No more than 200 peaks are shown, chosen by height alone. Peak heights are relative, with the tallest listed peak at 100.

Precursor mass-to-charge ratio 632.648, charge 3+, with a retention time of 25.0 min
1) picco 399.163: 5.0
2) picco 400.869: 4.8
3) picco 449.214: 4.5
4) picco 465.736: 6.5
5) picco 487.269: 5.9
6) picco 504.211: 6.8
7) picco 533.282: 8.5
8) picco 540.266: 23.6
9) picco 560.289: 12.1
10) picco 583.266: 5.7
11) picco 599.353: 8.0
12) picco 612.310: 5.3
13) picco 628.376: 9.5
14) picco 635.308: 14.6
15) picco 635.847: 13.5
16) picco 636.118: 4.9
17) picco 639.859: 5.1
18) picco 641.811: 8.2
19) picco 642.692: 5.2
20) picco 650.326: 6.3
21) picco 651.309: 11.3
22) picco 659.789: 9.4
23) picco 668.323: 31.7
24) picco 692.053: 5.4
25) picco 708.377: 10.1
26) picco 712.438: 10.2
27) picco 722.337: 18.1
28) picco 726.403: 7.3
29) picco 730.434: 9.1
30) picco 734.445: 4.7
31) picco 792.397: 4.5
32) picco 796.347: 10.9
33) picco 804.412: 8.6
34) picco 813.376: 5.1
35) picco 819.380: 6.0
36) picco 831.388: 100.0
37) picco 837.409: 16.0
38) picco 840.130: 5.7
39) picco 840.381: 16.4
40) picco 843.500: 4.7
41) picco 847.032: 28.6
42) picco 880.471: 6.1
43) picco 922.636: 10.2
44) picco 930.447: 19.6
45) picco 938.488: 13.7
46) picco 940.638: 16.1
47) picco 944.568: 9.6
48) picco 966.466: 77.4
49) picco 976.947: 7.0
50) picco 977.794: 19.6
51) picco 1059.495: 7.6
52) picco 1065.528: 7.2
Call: (cam)-FKDIFEEVYQTEYK
Conf.: 20%
Also possible: FKD(cam)IFEEVYQTEYK - 5%
Measured neutral mass: 1894.922 Da
Marked peaks (top candidate): 540.266: y4 | 668.323: y5 | 831.388: y6 | 930.447: y7 | 465.736: y7^2 | 1059.495: y8 | 708.377: b5 | 837.409: b6 | 966.466: b7 | 1065.528: b8 | 650.326: y5-18 | 651.309: y5-17 | 813.376: y6-18 | 659.789: y10-17^2

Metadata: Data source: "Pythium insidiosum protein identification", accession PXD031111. Source species: Pythium sp. PV So7. Conditions of this sample: strain: Pi-S; material: cell-free culture filtrate; medium: Sabouraud dextrose broth; time: 7 days; treatment: 37 °C (body temperature). Protease: trypsin. The experiment used Bruker Daltonics micrOTOF series as its mass spectrometer.